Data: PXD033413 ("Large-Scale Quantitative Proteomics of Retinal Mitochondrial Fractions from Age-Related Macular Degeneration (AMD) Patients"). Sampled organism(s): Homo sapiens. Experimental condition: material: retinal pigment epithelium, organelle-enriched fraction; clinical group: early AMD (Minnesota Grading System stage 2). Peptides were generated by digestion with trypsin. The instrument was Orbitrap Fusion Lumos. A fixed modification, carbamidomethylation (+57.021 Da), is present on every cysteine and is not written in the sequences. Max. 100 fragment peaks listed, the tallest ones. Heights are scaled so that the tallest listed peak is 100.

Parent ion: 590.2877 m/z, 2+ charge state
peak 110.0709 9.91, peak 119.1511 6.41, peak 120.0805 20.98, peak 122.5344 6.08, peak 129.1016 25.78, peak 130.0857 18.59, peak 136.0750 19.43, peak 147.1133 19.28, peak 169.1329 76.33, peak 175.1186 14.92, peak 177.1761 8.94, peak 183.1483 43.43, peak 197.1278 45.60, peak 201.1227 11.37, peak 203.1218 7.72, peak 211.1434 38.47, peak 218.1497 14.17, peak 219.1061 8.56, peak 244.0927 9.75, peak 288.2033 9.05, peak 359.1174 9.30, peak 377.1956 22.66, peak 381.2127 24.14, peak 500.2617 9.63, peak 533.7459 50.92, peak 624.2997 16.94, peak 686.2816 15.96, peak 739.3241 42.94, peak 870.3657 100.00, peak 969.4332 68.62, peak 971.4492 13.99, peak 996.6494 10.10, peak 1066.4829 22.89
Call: LPVMDQDYAK (prob. 99%)
PTMs: none | Chemical formula: C52H82N12O17S | Monoisotopic mass: 1178.5642 Da | Precursor error: -2.8 ppm | Species: Homo sapiens | Precursor neutral mass: 1178.561 Da | Termini: one end was not made by the enzyme | Stretches of unproven order: Q6-D7
Fragment assignments: 129.1016 y1-H2O, 130.0857 y1-NH3, 136.0750 immonium Y, 147.1133 y1, 169.1329 int. PV-CO, 183.1483 a2, 197.1278 int. PV, 201.1227 y2-NH3, 211.1434 b2, 218.1497 y2, 244.0927 int. DQ, 359.1174 int. DQD, 381.2127 y3, 533.7459 y9++, 624.2997 y5, 686.2816 int. PVMDQD, 739.3241 y6, 870.3657 y7, 969.4332 y8, 1066.4829 y9